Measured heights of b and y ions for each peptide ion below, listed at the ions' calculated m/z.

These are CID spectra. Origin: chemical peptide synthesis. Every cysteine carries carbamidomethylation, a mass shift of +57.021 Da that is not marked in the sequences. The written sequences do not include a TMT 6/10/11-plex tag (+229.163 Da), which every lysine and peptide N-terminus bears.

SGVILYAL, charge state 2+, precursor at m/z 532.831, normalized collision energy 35
203.139;357 "y2"
366.202;357 "y3"
473.292;71 "b3"
479.286;143 "y4"
586.376;214 "b4"
699.460;713 "b5"
862.524;999 "b6"
933.561;214 "b7"

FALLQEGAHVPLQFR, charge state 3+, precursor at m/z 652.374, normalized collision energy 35
322.187;10 "y2"
377.239;10 "b1"
448.759;80 "y7^2"
450.246;20 "y3"
512.788;120 "y9^2"
561.360;130 "b3"
563.330;20 "y4"
577.309;20 "y10^2"
598.835;869 "b9^2"
660.383;999 "y5"
674.444;130 "b4"
697.881;10 "y12^2"
753.438;20 "b12^2"
754.423;10 "y13^2"
759.451;260 "y6"
789.941;10 "y14^2"
802.502;70 "b5"
817.467;30 "b13^2"
891.001;20 "b14^2"
896.510;120 "y7"
931.545;110 "b6"
967.547;20 "y8"
988.567;50 "b7"
1024.569;40 "y9"
1059.604;290 "b8"
1153.611;20 "y10"
1295.731;10 "b10"

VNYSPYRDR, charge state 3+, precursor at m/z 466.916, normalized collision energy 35
175.119;160 "y1"
290.146;20 "y2"
329.239;30 "b1"
353.685;90 "y5^2"
397.201;30 "y6^2"
443.282;170 "b2"
478.733;20 "y7^2"
535.754;60 "y8^2"
555.301;40 "b7^2"
606.345;190 "b3"
609.310;10 "y4"
612.814;999 "b8^2"
693.377;90 "b4"
706.363;40 "y5"

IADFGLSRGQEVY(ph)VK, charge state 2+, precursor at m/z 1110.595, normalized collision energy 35
343.254;60 "b1"
376.276;320 "y1"
414.291;60 "b2"
475.344;120 "y2"
529.318;839 "b3"
676.387;110 "b4"
687.853;40 "y9^2"
702.378;60 "b11^2"
718.374;260 "y3"
733.408;80 "b5"
744.395;60 "y10^2"
751.912;70 "b12^2"
772.905;50 "y11^2"
817.442;260 "y4"
846.492;999 "b6"
873.427;180 "b13^2"
903.953;220 "y13^2"
922.961;529 "b14^2"
933.524;100 "b7"
939.472;140 "y14^2"
946.485;90 "y5"
1074.543;130 "y6"
1089.625;300 "b8"
1131.565;230 "y7"
1146.647;90 "b9"
1274.705;190 "b10"
1287.666;80 "y8"
1374.698;130 "y9"
1403.748;280 "b11"
1487.782;20 "y10"
1502.816;240 "b12"
1544.803;30 "y11"
1691.872;470 "y12"
1745.846;80 "b13"
1844.915;210 "b14"
1877.936;30 "y14"